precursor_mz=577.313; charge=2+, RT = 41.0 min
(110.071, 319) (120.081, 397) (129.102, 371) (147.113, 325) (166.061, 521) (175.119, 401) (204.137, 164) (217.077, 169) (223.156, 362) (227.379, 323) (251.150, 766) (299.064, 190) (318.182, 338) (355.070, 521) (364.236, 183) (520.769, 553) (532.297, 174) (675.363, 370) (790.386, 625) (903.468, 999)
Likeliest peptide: IHLDVC[Carbamidomethyl]QLR [almost certain, 99%]
Explained intensity: 57% | Cleavages seen: 5 of 8 | From protein: UDP-GalNAc:beta-1,3-N-acetylgalactosaminyltransferase 1 (B3GALNT1, O75752) | Position in protein: 295-303 | Species: Homo sapiens | Stretches of unproven order: V5-L8
Marked peaks: 175.119 y1 +R | 675.363 y5 | 790.386 y6 +D | 903.468 y7 +L | 520.769 y8++ +H | 251.150 b2 +IH | 364.236 b3 +L | 223.156 a2 | 110.071 imm. H

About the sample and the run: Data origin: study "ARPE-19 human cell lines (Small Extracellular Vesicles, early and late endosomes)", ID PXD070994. Taxonomy: Homo sapiens. Experimental condition: strain: ARPE-19; material: late endosomes; genotype: wild type. The protease used was trypsin. Spectra were acquired on Q Exactive HF.